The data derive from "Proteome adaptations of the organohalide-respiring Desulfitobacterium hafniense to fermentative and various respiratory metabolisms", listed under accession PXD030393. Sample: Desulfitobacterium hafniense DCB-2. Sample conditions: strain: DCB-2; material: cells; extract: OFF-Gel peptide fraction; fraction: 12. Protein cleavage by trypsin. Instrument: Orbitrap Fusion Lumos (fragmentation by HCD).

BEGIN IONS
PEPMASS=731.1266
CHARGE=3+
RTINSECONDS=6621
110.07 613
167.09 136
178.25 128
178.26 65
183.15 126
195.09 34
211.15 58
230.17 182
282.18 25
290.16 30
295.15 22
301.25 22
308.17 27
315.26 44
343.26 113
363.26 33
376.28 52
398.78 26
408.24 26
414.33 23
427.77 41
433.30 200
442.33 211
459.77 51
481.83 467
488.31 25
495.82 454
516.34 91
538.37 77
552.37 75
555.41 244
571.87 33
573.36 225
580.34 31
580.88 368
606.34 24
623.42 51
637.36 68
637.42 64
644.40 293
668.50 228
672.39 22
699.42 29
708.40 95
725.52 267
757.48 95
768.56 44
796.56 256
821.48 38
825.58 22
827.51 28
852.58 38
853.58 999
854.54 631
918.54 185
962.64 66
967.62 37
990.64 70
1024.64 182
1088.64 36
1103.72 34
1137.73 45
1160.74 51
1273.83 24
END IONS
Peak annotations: 853.58 = b7 | 854.54 = y7-CH4SO | 110.07 = immonium H | 495.82 = b8^2 | 580.88 = b10^2 | 644.40 = y5-CH4SO | 725.52 = b5 | 796.56 = b6 | 555.41 = b3 | 668.50 = b4 | 573.36 = y4-CH4SO | 442.33 = b2 | 433.30 = y2 | 918.54 = y7 | 1024.64 = y9-CH4SO | 230.17 = cleaved tag | 167.09 = internal-GH-CO | 183.15 = internal-LP-CO | 343.26 = b1 | 708.40 = y5 | 757.48 = y6-CH4SO | 516.34 = y3-CH4SO | 552.37 = b9^2 | 990.64 = b8 | 637.36 = y4 | 962.64 = a8 | 637.42 = b11^2 | 211.15 = internal-LP | 376.28 = y1 | 459.77 = y7^2 | 1160.74 = b10 | 1137.73 = y10-CH4SO | 315.26 = a1 | 768.56 = a6 | 427.77 = y7-CH4SO^2 | 821.48 = y6 | 967.62 = y8-CH4SO | 1088.64 = y9 | 195.09 = internal-GH | 1103.72 = b9 | 571.87 = b10-H2O^2 | 580.34 = y3 | 308.17 = internal-GHI | 282.18 = internal-PLA | 1273.83 = b11 | 414.33 = a2 | 825.58 = a7
Top candidate: [+229.1629]-LVILGAGHIGLPLAGM[+15.9949]GK[+229.1629], firm
Elemental formula: C95[13C]8H177N23[15N]2O24S
Bonds covered: 17 of 17
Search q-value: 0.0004
Taxon: Desulfitobacterium hafniense
Observed mass: 2190.358 Da